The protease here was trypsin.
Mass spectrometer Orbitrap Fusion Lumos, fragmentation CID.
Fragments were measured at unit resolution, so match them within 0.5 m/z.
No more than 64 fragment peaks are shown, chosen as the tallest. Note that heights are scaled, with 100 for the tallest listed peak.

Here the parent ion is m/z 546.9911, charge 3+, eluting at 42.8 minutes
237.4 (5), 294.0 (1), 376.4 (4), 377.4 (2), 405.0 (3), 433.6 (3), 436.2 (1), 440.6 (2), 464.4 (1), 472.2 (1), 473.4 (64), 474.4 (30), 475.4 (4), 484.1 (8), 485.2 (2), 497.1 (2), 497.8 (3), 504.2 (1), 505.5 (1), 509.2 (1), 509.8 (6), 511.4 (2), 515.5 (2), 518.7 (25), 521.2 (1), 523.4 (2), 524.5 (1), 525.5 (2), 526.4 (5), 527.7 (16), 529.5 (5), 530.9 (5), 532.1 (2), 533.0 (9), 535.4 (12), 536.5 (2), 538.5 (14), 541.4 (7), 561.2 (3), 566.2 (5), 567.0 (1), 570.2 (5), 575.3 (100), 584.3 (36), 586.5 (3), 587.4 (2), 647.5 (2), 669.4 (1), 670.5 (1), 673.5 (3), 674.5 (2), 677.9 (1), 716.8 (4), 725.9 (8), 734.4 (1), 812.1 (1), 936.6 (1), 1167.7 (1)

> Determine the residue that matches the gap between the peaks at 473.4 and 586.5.
A gap of 113.1 fits leucine or isoleucine (L/I), residue mass 113.1.

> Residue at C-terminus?
That is lysine (K).

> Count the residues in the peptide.
Number of residues: 11.

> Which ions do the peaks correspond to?
m/z 376.4: y1+
m/z 473.4: y2+
m/z 237.4: y2++
m/z 586.5: y3+
m/z 673.5: y4+
m/z 405.0: b5++
m/z 433.6: b6++
m/z 484.1: b7++
m/z 527.7: b8++
m/z 584.3: b9++
m/z 518.7: b8-H2O++ or b8-NH3++
m/z 575.3: b9-H2O++ or b9-NH3++

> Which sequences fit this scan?
[+229.1629]-HLEAQGTSLPK[+229.1629]
ID confidence: secure
Other candidates: -

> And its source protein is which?
Nucleolus and neural progenitor protein (NEPRO, Q6NW34), residues 405 to 415.